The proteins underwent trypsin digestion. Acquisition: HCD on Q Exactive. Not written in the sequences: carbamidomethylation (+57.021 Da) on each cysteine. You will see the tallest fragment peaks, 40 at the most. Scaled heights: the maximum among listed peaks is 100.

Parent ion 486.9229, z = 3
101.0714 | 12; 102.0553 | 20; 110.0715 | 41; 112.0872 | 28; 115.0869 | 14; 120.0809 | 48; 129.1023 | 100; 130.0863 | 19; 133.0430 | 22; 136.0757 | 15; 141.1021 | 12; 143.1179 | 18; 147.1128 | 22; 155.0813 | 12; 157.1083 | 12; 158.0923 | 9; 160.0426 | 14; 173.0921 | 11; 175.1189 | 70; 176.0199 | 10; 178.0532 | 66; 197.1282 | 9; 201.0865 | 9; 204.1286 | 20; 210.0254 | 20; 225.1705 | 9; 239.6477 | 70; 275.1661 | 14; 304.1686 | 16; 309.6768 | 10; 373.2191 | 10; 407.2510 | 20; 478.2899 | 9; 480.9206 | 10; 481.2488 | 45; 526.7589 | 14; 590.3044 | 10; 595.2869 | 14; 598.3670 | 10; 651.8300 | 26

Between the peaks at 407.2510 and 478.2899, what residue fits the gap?
The residue mass of alanine (A) is 71.0371, which matches the gap of 71.0389.

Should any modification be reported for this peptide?
The answer is no.

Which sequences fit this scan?
RIHAASSEEFRR
Confidence: firm, 99%

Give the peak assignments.
imm. E (102.06) | imm. H (110.07) | imm. R-NH3 (112.09) | imm. F (120.08) | y1-H2O (157.11) | y1-NH3 (158.09) | y1 (175.12) | b3++ (204.13) | b4++ (239.65) | b5++ (275.17) | y4++ (304.17) | b6-H2O++ (309.68) | b3 (407.25) | b4 (478.29) | p-H2O+++ (480.92) | p-NH3+++ (481.25) | y9++ (526.76) | y4-NH3 (590.30) | y10++ (595.29) | y11++ (651.83)